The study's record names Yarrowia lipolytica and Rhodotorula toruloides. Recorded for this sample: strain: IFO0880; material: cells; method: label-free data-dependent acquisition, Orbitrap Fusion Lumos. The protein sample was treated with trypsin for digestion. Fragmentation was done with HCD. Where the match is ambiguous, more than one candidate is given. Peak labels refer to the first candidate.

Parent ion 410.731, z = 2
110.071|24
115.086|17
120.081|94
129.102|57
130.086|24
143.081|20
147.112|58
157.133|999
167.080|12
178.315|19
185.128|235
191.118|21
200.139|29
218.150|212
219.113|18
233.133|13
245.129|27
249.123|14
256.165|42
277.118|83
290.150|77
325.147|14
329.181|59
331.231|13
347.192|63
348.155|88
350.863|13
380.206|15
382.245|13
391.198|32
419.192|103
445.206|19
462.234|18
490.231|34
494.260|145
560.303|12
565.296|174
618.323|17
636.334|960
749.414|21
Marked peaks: int AA-28 = 115.09; F immonium = 120.08; y1-18 = 129.10; y1-17 = 130.09; int AA = 143.08; y1 = 147.11; a2 = 157.13; b2 = 185.13; int AF-28 = 191.12; y2-18 = 200.14; y2 = 218.15; int AF = 219.11; int FE-28 = 249.12; b3 = 256.17; int FE = 277.12; int AAF = 290.15; y3-18 = 329.18; y3 = 347.19; int AFE = 348.16; int AAFE = 419.19; y4 = 494.26; y5 = 565.30; y6-18 = 618.32; y6 = 636.33; y7 = 749.41
Leading candidate: AIAAFEAK - confident, 99%
Modified residues: none | Formula: C38H61N9O11 | Calculated monoisotopic mass: 819.4491 Da | Explained intensity: 93% | Observed mass: 819.447 Da | Residues the ladder does not order: none